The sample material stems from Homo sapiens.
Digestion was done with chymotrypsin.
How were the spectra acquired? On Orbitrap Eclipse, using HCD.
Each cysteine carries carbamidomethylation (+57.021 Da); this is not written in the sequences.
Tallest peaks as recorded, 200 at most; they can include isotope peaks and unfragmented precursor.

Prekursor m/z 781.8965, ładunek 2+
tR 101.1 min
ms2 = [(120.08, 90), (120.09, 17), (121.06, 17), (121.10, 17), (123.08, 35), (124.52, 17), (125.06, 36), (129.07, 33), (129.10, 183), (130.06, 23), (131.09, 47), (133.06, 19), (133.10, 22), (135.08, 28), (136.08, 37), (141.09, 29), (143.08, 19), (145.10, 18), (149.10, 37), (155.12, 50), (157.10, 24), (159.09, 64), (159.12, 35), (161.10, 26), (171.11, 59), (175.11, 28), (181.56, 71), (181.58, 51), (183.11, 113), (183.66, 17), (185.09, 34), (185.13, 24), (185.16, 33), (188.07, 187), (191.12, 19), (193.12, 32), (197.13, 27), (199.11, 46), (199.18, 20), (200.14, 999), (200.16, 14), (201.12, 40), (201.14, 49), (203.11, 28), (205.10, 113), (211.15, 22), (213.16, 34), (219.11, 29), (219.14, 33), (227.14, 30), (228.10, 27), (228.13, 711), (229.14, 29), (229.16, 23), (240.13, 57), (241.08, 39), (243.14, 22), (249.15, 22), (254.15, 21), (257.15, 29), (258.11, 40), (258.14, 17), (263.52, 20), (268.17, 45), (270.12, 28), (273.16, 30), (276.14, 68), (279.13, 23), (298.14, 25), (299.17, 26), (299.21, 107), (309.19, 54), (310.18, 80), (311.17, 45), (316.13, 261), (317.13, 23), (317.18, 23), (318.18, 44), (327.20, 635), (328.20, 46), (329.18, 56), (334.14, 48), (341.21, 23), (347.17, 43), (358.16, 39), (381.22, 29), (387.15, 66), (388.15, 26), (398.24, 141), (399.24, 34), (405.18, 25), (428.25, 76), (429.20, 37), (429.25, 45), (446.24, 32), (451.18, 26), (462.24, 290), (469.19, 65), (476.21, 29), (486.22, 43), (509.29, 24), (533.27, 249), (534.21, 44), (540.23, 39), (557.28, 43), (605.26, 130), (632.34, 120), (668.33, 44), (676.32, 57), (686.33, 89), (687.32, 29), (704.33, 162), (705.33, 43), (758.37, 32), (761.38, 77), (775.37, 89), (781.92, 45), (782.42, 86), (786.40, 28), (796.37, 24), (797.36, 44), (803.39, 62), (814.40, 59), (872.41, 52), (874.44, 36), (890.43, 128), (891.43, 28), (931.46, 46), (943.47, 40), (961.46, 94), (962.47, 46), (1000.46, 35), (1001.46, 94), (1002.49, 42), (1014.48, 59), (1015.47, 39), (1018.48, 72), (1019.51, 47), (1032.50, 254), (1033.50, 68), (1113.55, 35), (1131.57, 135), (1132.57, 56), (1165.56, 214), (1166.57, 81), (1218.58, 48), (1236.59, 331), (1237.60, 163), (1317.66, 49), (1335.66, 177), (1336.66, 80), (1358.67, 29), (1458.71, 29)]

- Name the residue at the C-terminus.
  It is tryptophan (W).

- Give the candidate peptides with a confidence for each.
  {"NLVAFQEEVAKEW": "99%"}

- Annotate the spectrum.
    120.08 immonium F
  159.09 immonium W
  171.11 int. VA
  185.16 int. LV-CO
  191.12 int. AF-CO
  200.14 a(2)
  201.14 a(2) iso1
  205.10 y(1)
  213.16 int. LV
  219.11 int. AF
  228.13 b(2)
  229.14 b(2) iso1
  240.13 int. KE-H2O
  258.11 int. QE
  258.14 int. KE
  276.14 int. FQ
  299.21 a(3)
  309.19 b(3)-H2O
  310.18 b(3)-NH3
  311.17 int. AKE-H2O
  316.13 y(2)-H2O
  317.13 y(2)-H2O iso1
  318.18 int. VAF
  327.20 b(3)
  328.20 b(3) iso1
  329.18 int. AKE
  334.14 y(2)
  347.17 int. AFQ
  358.16 int. EEV
  381.22 b(4)-NH3
  387.15 int. QEE
  388.15 int. QEE iso1
  398.24 b(4)
  405.18 int. FQE
  428.25 int. EVAK
  429.20 int. EEVA
  429.25 int. EVAK iso1
  446.24 int. VAFQ
  462.24 y(3)
  476.21 int. AFQE
  486.22 int. QEEV
  533.27 y(4)
  632.34 y(5)
  668.33 y(11)²⁺
  761.38 y(6)
  872.41 y(7)-H2O
  890.43 y(7)
  891.43 y(7) iso1
  931.46 b(8)
  1000.46 y(8)-H2O
  1001.46 y(8)-NH3
  1018.48 y(8)
  1165.56 y(9)
  1166.57 y(9) iso1
  1218.58 y(10)-H2O
  1236.59 y(10)
  1237.60 y(10) iso1
  1317.66 y(11)-H2O
  1335.66 y(11)
  1336.66 y(11) iso1

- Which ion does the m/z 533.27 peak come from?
  At m/z 533.27 the ion is y(4), which denotes the last 4 residues (AKEW), charge 1+.